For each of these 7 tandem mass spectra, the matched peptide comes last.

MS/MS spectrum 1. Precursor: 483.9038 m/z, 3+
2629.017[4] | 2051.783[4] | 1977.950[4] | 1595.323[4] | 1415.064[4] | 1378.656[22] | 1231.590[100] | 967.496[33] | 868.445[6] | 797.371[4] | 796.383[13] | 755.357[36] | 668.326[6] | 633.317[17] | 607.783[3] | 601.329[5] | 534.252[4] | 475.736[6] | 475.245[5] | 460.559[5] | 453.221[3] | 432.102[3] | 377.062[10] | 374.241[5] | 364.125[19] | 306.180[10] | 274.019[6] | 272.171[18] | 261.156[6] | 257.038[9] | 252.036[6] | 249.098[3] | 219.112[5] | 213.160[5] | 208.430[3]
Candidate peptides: {"AFGQNAKEDDLNK": "very likely, 90%"}
Assignments:
mz,ion
219.112,b2
261.156,y2
374.241,y3
607.783,y11-NH3²⁺
1231.590,y11
1378.656,y12

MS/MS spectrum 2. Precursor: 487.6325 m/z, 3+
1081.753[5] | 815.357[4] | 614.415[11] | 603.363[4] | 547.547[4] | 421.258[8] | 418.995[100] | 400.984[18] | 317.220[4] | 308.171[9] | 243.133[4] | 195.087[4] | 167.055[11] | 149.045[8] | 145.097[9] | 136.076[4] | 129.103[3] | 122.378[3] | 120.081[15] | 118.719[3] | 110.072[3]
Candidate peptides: {"GHIIISPEALILGK": "very likely, 90%"}
Assignments:
mz,ion
110.072,immonium H
129.103,y1-H2O
195.087,b2
308.171,b3
317.220,y3
421.258,b4
603.363,b6-H2O
614.415,y6

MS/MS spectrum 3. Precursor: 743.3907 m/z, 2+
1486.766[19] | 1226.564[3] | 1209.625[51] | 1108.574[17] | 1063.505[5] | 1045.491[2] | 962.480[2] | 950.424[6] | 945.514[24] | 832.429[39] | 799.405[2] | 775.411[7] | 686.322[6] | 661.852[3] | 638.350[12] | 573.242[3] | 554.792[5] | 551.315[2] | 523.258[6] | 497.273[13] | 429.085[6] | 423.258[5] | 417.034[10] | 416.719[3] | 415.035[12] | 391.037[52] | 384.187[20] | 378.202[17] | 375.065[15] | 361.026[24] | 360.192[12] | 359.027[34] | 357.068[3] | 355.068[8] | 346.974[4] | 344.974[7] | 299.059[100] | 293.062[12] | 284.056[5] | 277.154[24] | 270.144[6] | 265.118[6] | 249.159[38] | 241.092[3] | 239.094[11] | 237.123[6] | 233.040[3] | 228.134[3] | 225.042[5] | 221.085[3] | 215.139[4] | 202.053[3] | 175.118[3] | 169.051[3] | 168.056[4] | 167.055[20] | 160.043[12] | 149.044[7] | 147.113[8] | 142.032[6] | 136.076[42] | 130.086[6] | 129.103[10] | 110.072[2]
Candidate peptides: {"YLTYLGHSQYLK": "near certain, 99%"}
Assignments:
mz,ion
110.072,immonium H
129.103,y1-H2O
130.086,y1-NH3
136.076,immonium Y
147.113,y1
215.139,int(LT)
237.123,int(TY-CO)
249.159,a2
265.118,int(TY)
277.154,b2
360.192,b3-H2O
378.202,b3
416.719,y7²⁺
423.258,y3
523.258,b4-H2O
551.315,y4
554.792,y9²⁺
638.350,y5
661.852,y11²⁺
775.411,y6
832.429,y7
945.514,y8
1063.505,b9
1108.574,y9
1209.625,y10
1226.564,b10

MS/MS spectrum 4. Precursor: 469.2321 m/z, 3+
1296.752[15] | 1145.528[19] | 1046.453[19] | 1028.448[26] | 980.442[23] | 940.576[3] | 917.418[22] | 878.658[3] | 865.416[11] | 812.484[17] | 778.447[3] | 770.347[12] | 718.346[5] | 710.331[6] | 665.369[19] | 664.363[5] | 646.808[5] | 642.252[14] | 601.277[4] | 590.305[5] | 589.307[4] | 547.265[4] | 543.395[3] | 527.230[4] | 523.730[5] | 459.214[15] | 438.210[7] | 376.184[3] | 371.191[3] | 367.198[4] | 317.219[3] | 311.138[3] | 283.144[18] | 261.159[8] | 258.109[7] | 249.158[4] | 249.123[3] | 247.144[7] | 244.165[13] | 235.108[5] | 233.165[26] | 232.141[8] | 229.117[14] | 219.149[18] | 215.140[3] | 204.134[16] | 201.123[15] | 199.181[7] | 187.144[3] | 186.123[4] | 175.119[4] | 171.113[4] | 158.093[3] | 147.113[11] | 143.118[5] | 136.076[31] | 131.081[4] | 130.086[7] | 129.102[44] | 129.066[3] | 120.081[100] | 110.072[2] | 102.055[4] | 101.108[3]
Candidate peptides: {"LFVEFKDC(+57.02)YGK": "near certain, 99%"}
Assignments:
mz,ion
101.108,immonium K
102.055,immonium E
120.081,immonium F
129.102,y1-H2O
130.086,y1-NH3
136.076,immonium Y
147.113,y1
186.123,y2-H2O
201.123,int(VE-CO)
204.134,y2
219.149,int(FV-CO)
229.117,int(VE)
233.165,a2
247.144,int(FV)
261.159,b2
367.198,y3
376.184,int(FVE)
459.214,y7²⁺
523.730,y8²⁺
527.230,y4
642.252,y5
646.808,y10²⁺
770.347,y6
917.418,y7
1028.448,y8-H2O
1046.453,y8
1145.528,y9

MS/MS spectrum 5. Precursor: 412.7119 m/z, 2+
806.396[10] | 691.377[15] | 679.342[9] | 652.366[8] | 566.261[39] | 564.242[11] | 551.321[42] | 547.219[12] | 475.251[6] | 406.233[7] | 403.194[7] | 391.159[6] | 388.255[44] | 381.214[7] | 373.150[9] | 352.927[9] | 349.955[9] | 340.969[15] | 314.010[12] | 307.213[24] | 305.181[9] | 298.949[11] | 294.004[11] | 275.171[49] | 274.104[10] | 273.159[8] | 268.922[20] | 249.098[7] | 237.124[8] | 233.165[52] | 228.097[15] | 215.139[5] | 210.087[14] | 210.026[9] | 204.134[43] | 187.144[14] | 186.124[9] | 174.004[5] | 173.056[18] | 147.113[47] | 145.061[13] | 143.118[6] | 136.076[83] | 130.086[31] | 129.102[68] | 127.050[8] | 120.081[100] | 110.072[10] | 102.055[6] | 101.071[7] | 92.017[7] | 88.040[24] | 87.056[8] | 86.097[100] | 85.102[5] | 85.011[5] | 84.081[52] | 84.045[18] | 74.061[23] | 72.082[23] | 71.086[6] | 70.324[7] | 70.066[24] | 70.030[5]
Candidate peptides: {"DGTYLAGK": "near certain, 99%"}
Assignments:
mz,ion
74.061,immonium T
84.081,immonium K-NH3
86.097,immonium L/I
88.040,a1
129.102,y1-H2O
130.086,y1-NH3
136.076,immonium Y
145.061,a2
147.113,y1
173.056,b2
186.124,y2-H2O
204.134,y2
274.104,b3
275.171,y3
388.255,y4
551.321,y5
652.366,y6
691.377,y7-H2O

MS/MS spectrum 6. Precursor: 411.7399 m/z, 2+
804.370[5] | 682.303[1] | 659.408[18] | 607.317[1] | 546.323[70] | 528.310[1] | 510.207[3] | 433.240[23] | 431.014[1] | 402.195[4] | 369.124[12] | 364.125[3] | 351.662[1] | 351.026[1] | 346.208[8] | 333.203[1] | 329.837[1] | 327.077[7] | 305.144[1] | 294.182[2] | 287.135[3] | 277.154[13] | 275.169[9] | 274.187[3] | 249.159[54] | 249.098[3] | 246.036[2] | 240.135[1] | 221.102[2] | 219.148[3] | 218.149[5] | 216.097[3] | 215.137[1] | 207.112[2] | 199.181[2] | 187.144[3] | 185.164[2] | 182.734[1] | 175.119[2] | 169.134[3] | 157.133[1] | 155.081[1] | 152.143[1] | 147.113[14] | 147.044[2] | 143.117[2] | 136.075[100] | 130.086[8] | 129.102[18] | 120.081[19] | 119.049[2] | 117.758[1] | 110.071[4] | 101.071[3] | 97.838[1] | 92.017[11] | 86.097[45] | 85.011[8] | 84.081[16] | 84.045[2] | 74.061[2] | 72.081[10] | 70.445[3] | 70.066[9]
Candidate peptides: {"YLISAGAK": "near certain, 99%"}
Assignments:
mz,ion
84.081,immonium K-NH3
86.097,immonium L/I
129.102,y1-H2O
130.086,y1-NH3
136.075,immonium Y
147.113,y1
216.097,int(SAG)
218.149,y2
249.159,a2
275.169,y3
277.154,b2
287.135,int(SAGA)
346.208,y4
433.240,y5
528.310,y6-H2O
546.323,y6
659.408,y7

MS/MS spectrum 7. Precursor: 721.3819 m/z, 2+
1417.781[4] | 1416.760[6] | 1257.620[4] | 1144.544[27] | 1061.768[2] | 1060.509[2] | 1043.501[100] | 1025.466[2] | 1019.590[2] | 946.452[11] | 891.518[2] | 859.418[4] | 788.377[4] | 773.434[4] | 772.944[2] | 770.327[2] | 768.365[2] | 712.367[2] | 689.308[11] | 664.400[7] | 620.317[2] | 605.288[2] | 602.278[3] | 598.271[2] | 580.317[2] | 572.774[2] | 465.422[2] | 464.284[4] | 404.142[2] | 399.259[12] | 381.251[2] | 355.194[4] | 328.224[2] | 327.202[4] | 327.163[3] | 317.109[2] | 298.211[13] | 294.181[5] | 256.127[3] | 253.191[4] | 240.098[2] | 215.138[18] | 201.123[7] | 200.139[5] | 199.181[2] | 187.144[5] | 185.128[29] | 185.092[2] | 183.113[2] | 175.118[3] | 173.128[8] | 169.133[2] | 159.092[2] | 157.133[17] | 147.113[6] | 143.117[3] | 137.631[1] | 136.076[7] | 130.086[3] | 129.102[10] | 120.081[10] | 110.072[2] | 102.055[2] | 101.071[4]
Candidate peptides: {"ALITPSAVSYYEK": "near certain, 99%"}
Assignments:
mz,ion
102.055,immonium E
129.102,y1-H2O
130.086,y1-NH3
136.076,immonium Y
147.113,y1
157.133,a2
185.092,int(PS)
185.128,b2
187.144,int(IT-CO)
215.138,int(IT)
256.127,int(PSA)
298.211,b3
328.224,int(LIT)
355.194,int(PSAV)
381.251,b4-H2O
399.259,b4
572.774,y10²⁺
602.278,y4
605.288,int(PSAVSY)
620.317,y11-H2O²⁺
689.308,y5
712.367,p-H2O²⁺
788.377,y6
859.418,y7
946.452,y8
1043.501,y9
1144.544,y10
1257.620,y11

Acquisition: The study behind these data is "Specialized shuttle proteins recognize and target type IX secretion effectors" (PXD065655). The sample material stems from Flavobacterium johnsoniae. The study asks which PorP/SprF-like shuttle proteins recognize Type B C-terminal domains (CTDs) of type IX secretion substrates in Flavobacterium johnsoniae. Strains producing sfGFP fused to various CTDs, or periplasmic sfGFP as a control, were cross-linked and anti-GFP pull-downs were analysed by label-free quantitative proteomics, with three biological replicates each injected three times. Protease used: trypsin. Mass spectrometer: Q Exactive Plus. Charge deconvolution was applied to those fragments whose charge was readable.